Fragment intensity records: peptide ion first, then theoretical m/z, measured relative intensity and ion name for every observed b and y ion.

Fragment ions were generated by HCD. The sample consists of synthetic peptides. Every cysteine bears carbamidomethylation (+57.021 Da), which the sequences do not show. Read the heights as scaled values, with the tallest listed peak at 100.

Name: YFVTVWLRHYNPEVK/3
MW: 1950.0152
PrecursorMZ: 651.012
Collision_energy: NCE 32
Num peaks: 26
147.113 12 y1
246.181 17 y2
311.139 41 b2
375.224 1 y3
410.207 3 b3
472.277 21 y4
511.255 2 b4
521.775 2 y8^2
578.317 4 y9^2
586.320 6 y5
671.357 20 y10^2
683.359 1 b10^2
720.891 17 y11^2
740.380 4 b11^2
749.383 4 y6
771.415 61 y12^2
796.403 1 b6
820.949 100 y13^2
853.428 4 b13^2
886.442 4 y7
894.483 27 y14^2
1042.543 2 y8
1155.627 2 y9
1202.647 3 b9
1341.706 3 y10
1440.775 1 y11

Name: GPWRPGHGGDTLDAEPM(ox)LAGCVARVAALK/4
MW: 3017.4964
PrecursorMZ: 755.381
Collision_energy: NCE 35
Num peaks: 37
147.113 68 y1
155.081 36 b2
260.197 35 y2
326.172 9 b6^2
331.234 15 y3
394.701 20 b7^2
402.271 7 y4
423.212 11 b8^2
451.723 17 b9^2
491.607 25 y14^3
497.262 51 b4
509.236 48 b10^2
522.803 12 y10^2
558.321 24 y11^2
559.760 39 b11^2
594.315 7 b5
614.863 16 y12^2
616.302 29 b12^2
651.336 11 b6
673.815 80 b13^2
688.381 11 y13^2
709.334 59 b14^2
736.907 89 y14^2
773.855 100 b15^2
788.395 28 b7
836.947 9 y16^2
845.417 10 b8
894.461 12 y17^2
895.899 9 b17^2
902.438 10 b9
955.481 12 y27^3
1017.465 16 b10
1044.598 45 y10
1115.635 37 y11
1228.719 18 y12
1472.808 9 y14
1546.703 15 b15

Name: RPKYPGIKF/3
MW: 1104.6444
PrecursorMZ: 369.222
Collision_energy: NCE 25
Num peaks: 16
166.086 39 y1
254.161 20 b2
273.163 60 b4^2
281.173 100 y5^2
294.181 23 y2
321.690 10 b5^2
362.705 9 y6^2
382.256 55 b3
406.742 9 b7^2
464.287 19 y4
470.790 13 b8^2
545.319 45 b4
561.340 85 y5
699.394 4 b6
724.403 4 y6
812.478 13 b7

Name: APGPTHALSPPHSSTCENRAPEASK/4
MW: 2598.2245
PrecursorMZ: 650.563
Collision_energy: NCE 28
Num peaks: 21
147.113 18 y1
169.097 16 b2
234.145 11 y2
305.182 13 y3
436.733 22 y8^2
465.246 26 b10^2
582.301 33 b12^2
589.941 89 y16^3
618.951 27 y17^3
675.309 30 y12^2
718.825 52 y13^2
726.012 24 y20^3
765.691 40 b22^3
787.355 27 y14^2
789.370 16 b23^3
811.052 100 y23^3
818.380 31 b24^3
832.431 30 b9
835.881 54 y15^2
843.403 19 y24^3
864.394 16 b17^2

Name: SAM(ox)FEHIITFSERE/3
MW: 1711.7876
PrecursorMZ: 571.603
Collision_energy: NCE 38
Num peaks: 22
148.060 11 y1
159.076 30 b2
304.162 17 y2
306.112 10 b3
334.156 1 y5^2
360.145 9 b6^2
416.687 1 b7^2
433.204 9 y3
453.180 2 b4
520.236 46 y4
566.293 14 y9^2
630.815 2 y10^2
667.305 46 y5
704.349 4 y11^2
719.282 21 b6
768.352 100 y6
777.867 6 y12^2
832.366 7 b7
881.436 77 y7
994.520 32 y8
1131.579 12 y9
1260.622 4 y10

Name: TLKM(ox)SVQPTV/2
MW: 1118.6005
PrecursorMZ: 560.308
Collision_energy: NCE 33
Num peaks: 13
118.086 7 y1
215.139 12 b2
219.134 31 y2
316.187 100 y3
343.234 7 b3
402.718 4 b7^2
444.245 7 y4
451.244 3 b8^2
490.269 9 b4
577.301 6 b5
676.370 19 b6
804.428 37 b7
905.476 9 y8

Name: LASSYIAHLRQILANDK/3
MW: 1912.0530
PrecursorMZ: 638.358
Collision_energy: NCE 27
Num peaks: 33
147.113 5 y1
185.128 33 b2
262.140 2 y2
272.160 5 b3
359.193 1 b4
376.183 2 y3
447.220 3 y4
479.277 2 y8^2
522.256 2 b5
535.819 3 y9^2
556.814 1 b10^2
560.304 3 y5
604.349 8 y10^2
620.844 1 b11^2
635.340 1 b6
639.867 18 y11^2
673.388 1 y6
677.385 2 b12^2
696.410 21 y12^2
706.377 1 b7
733.928 1 b13^2
769.446 2 b14^2
777.941 23 y13^2
821.457 21 y14^2
826.468 1 b15^2
864.973 100 y15^2
883.981 4 b16^2
900.492 34 y16^2
957.548 1 y8
1070.632 1 y9
1207.691 1 y10
1278.728 1 y11
1353.764 1 b12

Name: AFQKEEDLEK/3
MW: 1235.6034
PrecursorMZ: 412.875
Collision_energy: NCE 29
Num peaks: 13
147.113 46 y1
219.113 24 b2
276.155 12 y2
347.171 3 b3
389.239 28 y3
445.727 35 y7^2
504.266 26 y4
509.756 30 y8^2
583.290 100 y9^2
633.309 23 y5
762.352 54 y6
848.378 3 b7
890.447 43 y7

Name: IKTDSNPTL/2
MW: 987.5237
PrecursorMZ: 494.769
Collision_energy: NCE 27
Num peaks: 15
132.102 28 y1
233.150 18 y2
242.186 25 b2
330.202 53 y3
343.234 4 b3
378.698 12 b7^2
429.222 25 b8^2
444.245 4 y4
458.261 6 b4
545.293 5 b5
659.336 100 b6
747.352 4 y7
756.389 7 b7
857.436 23 b8
875.447 11 y8

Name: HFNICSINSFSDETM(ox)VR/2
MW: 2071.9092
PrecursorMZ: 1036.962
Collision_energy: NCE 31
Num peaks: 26
175.119 12 y1
274.187 2 y2
285.135 100 b2
399.178 30 b3
512.262 39 b4
522.270 9 y4
651.313 19 y5
672.292 25 b5
759.324 10 b6
766.340 4 y6
853.372 14 y7
872.408 12 b7
968.432 2 y16^2
986.451 12 b8
1000.440 10 y8
1073.483 6 b9
1087.472 17 y9
1201.515 28 y10
1220.552 5 b10
1314.599 8 y11
1401.631 18 y12
1422.611 7 b12
1551.653 2 b13
1561.662 21 y13
1674.746 6 y14
1788.789 15 y15

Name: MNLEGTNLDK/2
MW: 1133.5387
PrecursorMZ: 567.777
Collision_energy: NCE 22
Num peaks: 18
147.113 5 y1
246.091 100 b2
262.140 9 y2
359.175 38 b3
375.224 3 y3
445.235 11 y8^2
488.217 18 b4
502.256 11 y9^2
545.239 2 b5
590.314 7 y5
646.286 1 b6
647.336 87 y6
760.329 1 b7
776.378 72 y7
873.413 3 b8
889.463 86 y8
988.440 2 b9
1003.505 29 y9